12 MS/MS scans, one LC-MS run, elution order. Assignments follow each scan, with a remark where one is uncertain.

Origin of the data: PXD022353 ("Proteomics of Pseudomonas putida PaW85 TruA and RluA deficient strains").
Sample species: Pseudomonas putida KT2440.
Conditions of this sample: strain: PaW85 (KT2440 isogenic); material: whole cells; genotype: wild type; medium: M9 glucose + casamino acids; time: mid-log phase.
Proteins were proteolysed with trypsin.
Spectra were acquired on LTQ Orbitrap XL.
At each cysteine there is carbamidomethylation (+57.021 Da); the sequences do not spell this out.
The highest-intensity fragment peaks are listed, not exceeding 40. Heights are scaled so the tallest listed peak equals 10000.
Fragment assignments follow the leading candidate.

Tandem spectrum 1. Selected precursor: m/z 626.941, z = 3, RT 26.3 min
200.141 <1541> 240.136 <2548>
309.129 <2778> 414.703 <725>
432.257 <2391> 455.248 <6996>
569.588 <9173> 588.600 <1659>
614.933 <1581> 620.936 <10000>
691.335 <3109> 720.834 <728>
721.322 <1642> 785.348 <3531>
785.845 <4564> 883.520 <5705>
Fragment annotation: 620.936: precursor-NH3 3+, 569.588: y(16) 3+, 785.845: y(15) 2+ M+1, 785.348: y(15) 2+, 691.335: y(7), 309.129: b(3), 432.257: y(4), 720.834: y(14) 2+, 414.703: y(8) 2+
Top hit: NGHETETHGSHSGDGLSR at M+1
Chance of being right: 90%
Other contenders: n/a
Monoisotopic mass: 1876.8048 Da; Explained intensity: 63%; Backbone bonds with an ion: 6 of 17; Precursor neutral mass: 1877.801 Da (M+1 peak)

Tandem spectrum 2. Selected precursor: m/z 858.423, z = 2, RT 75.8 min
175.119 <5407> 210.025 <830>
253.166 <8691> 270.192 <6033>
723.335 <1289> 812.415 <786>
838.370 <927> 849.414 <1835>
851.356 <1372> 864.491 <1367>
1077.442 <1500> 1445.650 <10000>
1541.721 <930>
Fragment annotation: 1445.650: y(13), 253.166: b(2)-NH3, 270.192: b(2), 175.119: y(1), 849.414: precursor-NH3 2+, 1077.442: y(9), 851.356: y(7), 864.491: b(8), 723.335: y(13) 2+
Top hit: IRPIASPEGACCVER at M+1
Chance of being right: 90%
Other contenders: n/a
Monoisotopic mass: 1713.8291 Da; Explained intensity: 92%; Backbone bonds with an ion: 4 of 14; Precursor neutral mass: 1714.831 Da (M+1 peak)

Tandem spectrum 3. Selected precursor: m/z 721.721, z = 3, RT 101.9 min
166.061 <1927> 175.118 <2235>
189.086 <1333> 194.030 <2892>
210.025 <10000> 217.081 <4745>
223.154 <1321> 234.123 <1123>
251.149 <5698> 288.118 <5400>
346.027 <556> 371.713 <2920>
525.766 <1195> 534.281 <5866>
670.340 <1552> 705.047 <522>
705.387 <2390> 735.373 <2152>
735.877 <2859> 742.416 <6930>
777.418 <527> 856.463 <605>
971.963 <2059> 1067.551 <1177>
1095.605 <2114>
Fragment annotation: 742.416: y(6), 534.281: y(9) 2+, 288.118: b(3), 217.081: b(2), 371.713: y(6) 2+, 175.118: y(1), 1095.605: b(10), 189.086: a(2), 525.766: y(9)-NH3 2+, 1067.551: y(9), 856.463: y(7)
Top hit: SEALQLKPLDPNNPDVQKR at M+1
Chance of being right: 90%
Other contenders: n/a
Monoisotopic mass: 2161.1491 Da; Explained intensity: 49%; Backbone bonds with an ion: 6 of 18; Precursor neutral mass: 2162.141 Da (M+1 peak)

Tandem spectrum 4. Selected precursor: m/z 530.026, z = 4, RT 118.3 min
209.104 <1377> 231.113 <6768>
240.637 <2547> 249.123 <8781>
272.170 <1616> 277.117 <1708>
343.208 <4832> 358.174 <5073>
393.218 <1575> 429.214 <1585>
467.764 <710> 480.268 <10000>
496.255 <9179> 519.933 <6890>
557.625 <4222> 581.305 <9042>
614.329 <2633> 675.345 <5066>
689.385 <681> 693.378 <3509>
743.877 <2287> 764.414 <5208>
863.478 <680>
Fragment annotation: 480.268: y(4), 496.255: y(14) 3+, 581.305: y(17) 3+, 249.123: a(2), 519.933: y(15) 3+, 764.414: y(7), 358.174: b(3)-H2O, 675.345: y(13) 2+, 343.208: y(3), 557.625: y(16) 3+, 693.378: y(6), 614.329: y(18) 3+, 240.637: y(4) 2+, 743.877: y(14) 2+, 277.117: b(2), 272.170: y(2), 429.214: b(4)-H2O, 393.218: y(11) 3+, 209.104: internal-AH, 467.764: y(9) 2+, 863.478: y(8)
Top hit: EFVALAHGDDKAVANVHAPR
Chance of being right: 99%
Other contenders: n/a
Monoisotopic mass: 2116.0814 Da; Explained intensity: 92%; Backbone bonds with an ion: 14 of 19; Precursor neutral mass: 2116.075 Da; Specificity: one end was not made by the enzyme

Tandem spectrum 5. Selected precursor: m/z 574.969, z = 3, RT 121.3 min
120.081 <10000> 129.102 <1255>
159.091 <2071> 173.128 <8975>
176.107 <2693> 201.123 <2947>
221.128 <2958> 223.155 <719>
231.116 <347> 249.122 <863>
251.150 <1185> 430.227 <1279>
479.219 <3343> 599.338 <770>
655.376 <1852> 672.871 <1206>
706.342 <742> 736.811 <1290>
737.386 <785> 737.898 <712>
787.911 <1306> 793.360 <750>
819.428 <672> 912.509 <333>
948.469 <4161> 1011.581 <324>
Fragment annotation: 120.081: immonium F, 221.128: a(2), 159.091: immonium W, 655.376: y(6), 787.911: y(13) 2+, 430.227: y(4), 129.102: y(1)-H2O, 672.871: y(11) 2+, 249.122: b(2), 737.386: y(12) 2+, 599.338: y(10) 2+, 231.116: b(2)-H2O, 912.509: y(8), 1011.581: y(9)
Top hit: FTEFWVEKPKPADK at M+1
Chance of being right: 99%
Other contenders: n/a
Monoisotopic mass: 1720.8825 Da; Explained intensity: 47%; Backbone bonds with an ion: 8 of 13; Precursor neutral mass: 1721.885 Da (M+1 peak)

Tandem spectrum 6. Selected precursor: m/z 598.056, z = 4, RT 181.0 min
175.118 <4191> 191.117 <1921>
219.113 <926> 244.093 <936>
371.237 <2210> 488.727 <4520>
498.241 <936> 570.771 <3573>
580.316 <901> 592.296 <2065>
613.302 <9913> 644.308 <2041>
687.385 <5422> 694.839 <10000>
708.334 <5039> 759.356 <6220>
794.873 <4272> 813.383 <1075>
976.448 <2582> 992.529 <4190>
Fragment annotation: 694.839: y(12) 2+, 613.302: y(11) 2+, 759.356: y(13) 2+, 687.385: b(6), 794.873: y(14) 2+, 175.118: y(1)
Top hit: KQMVSLLAEYGANRDFSFVGR at M+1
Chance of being right: 90%
Other contenders: n/a
Monoisotopic mass: 2387.2056 Da; Explained intensity: 55%; Backbone bonds with an ion: 6 of 20; Precursor neutral mass: 2388.195 Da (M+1 peak)

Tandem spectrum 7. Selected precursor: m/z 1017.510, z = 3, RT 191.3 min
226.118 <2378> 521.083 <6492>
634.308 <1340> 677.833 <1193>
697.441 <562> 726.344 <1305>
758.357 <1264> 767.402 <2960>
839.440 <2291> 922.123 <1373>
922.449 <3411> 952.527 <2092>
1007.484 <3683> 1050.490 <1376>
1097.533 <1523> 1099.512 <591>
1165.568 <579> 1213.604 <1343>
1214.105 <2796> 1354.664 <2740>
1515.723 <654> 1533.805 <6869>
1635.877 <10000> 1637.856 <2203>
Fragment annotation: 1533.805: y(14), 1007.484: b(8), 922.449: y(24) 3+ M+1, 767.402: y(14) 2+, 839.440: y(7), 952.527: y(8), 922.123: y(24) 3+, 634.308: b(10) 2+, 726.344: y(6), 758.357: b(12) 2+, 1515.723: b(12)
Top hit: QRLHDDELPYFTPGDQALLLEVGEHR at M+2
Chance of being right: 60%
Other contenders: anything else (confidence 40%)
Precursor neutral mass: 3049.508 Da (M+2 peak)

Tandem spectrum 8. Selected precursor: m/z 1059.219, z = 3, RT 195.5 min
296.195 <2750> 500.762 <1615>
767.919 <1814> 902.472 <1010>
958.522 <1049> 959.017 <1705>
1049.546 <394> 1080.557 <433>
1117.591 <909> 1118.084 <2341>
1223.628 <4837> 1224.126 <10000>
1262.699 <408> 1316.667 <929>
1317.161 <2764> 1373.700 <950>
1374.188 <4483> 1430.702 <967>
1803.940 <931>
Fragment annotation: 1224.126: y(22) 2+, 1374.188: y(25) 2+, 1317.161: y(24) 2+, 296.195: b(3)-H2O, 1118.084: y(20) 2+, 767.919: y(13) 2+, 959.017: y(17) 2+, 500.762: y(8) 2+, 1430.702: y(26) 2+, 1080.557: y(19)-H2O 2+
Top hit: LTVINGEPDGNFPN(deam)GIPNPLLPENRDLTR at M+2
Chance of being right: 70%
Other contenders: LTVIN(deam)GEPDGNFPNGIPNPLLPENRDLTR at M+2 (confidence 10%); LTVINGEPDGN(deam)FPNGIPNPLLPENRDLTR at M+2 (confidence 5%); anything else (confidence 15%)
Precursor neutral mass: 3174.635 Da (M+2 peak)

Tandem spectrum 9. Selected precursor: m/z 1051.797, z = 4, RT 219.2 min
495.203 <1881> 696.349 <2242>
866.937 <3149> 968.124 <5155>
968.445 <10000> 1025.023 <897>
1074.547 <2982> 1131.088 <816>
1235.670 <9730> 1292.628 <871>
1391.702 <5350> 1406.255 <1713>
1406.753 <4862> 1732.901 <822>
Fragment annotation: 1391.702: b(13), 1406.753: y(26) 2+, 866.937: b(16) 2+, 1074.547: y(20) 2+, 696.349: b(13) 2+, 1025.023: y(19) 2+, 1292.628: y(12), 1732.901: b(16), 1131.088: y(21) 2+
Top hit: FSKTEVHYGSALAPMLPILVSN(deam)DGRLLPQTFEGGTLQSK at M+1
Chance of being right: 50%
Other contenders: anything else (confidence 50%)
Precursor neutral mass: 4203.159 Da (M+1 peak)

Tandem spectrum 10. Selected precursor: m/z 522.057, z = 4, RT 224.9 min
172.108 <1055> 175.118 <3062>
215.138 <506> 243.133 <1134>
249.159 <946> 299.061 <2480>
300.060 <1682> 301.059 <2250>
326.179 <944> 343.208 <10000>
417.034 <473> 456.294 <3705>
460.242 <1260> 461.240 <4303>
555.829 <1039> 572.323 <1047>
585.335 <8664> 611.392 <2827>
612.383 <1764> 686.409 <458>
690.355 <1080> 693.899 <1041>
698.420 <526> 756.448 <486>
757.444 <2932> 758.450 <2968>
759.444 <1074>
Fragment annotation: 343.208: y(3), 585.335: y(5), 456.294: y(4), 175.118: y(1), 611.392: b(5), 243.133: internal-EL, 172.108: y(3) 2+, 693.899: b(11) 2+, 555.829: b(9) 2+, 326.179: y(3)-NH3, 698.420: y(6), 215.138: internal-EL-CO
Top hit: VRELLKEIELYIELPAR at M+1
Chance of being right: 99%
Other contenders: n/a
Monoisotopic mass: 2083.2041 Da; Explained intensity: 58%; Backbone bonds with an ion: 7 of 16; Precursor neutral mass: 2084.199 Da (M+1 peak)

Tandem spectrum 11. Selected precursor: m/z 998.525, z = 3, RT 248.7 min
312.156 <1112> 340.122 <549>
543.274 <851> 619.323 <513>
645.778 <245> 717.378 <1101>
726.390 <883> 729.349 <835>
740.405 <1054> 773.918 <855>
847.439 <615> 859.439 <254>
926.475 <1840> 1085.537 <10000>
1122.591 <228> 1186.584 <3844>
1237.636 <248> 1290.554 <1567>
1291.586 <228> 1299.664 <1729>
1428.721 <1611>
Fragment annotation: 1085.537: y(9), 1186.584: y(10), 926.475: b(8), 1299.664: y(11), 1428.721: y(12), 312.156: internal-PVD, 717.378: b(13)-H2O 2+, 740.405: b(7), 726.390: b(13) 2+, 773.918: b(14)-H2O 2+, 543.274: y(9) 2+, 847.439: b(15) 2+, 619.323: b(11) 2+, 859.439: y(7), 1237.636: b(11), 1122.591: b(10)
Top hit: IRGQIGDWPVDLTIELTPEEWAQLGR at M+1
Chance of being right: 90%
Other contenders: n/a
Monoisotopic mass: 2991.5454 Da; Explained intensity: 89%; Backbone bonds with an ion: 10 of 25; Precursor neutral mass: 2992.553 Da (M+1 peak)

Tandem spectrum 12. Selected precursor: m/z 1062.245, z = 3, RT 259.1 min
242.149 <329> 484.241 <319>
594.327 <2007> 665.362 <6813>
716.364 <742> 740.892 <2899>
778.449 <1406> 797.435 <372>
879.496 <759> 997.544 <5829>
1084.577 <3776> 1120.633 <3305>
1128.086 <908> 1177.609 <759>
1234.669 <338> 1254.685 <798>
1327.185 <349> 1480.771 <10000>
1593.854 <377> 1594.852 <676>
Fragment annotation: 1480.771: y(14), 665.362: b(6), 997.544: y(9), 1084.577: y(10), 1120.633: b(10), 740.892: y(14) 2+, 594.327: b(5), 778.449: b(7), 1254.685: y(12), 879.496: b(8), 716.364: y(6), 1594.852: y(15) M+1, 1593.854: y(15), 797.435: y(15) 2+, 242.149: b(2), 484.241: internal-PEGLS
Top hit: QLIQQ(-nh3)ALTQLVTDGVLPEGLSPAIQVENAR
Chance of being right: 15%
Other contenders: QLIQ(-nh3)QALTQLVTDGVLPEGLSPAIQVENAR (confidence 15%); anything else (confidence 70%)
The doubt is over which residue is modified.
Precursor neutral mass: 3183.713 Da